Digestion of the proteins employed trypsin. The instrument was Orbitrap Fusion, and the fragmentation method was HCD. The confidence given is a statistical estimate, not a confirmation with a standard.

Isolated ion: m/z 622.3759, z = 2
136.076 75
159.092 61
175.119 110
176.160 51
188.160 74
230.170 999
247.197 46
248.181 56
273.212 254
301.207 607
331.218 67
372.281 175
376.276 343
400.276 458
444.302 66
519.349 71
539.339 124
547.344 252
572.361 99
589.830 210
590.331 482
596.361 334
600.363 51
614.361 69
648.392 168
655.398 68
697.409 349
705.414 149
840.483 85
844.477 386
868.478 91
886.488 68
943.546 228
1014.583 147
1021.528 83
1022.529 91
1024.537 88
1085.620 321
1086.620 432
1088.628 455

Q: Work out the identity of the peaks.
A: 376.276 -> y(1) +K(tmt); 539.339 -> y(2) +Y; 596.361 -> y(3) +G; 697.409 -> y(4) +T; 844.477 -> y(5) +F; 943.546 -> y(6) +V; 301.207 -> b(1) +(tmt)-A; 400.276 -> b(2) +V; 547.344 -> b(3) +F; 648.392 -> b(4) +T; 705.414 -> b(5) +G; 868.478 -> b(6) +Y; 273.212 -> a(1); 372.281 -> a(2); 519.349 -> a(3); 840.483 -> a(6); 136.076 -> Imm-Y; 230.170 -> tag ion

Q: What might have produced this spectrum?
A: (tmt)-AVFTGYK(tmt) [secure, 99%]

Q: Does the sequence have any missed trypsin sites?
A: Missed sites: 0.

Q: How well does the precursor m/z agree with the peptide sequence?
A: Theoretical m/z = 622.3762, thus error = -0.4 ppm.

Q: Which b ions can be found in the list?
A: b1, b2, b3, b4, b5 and b6.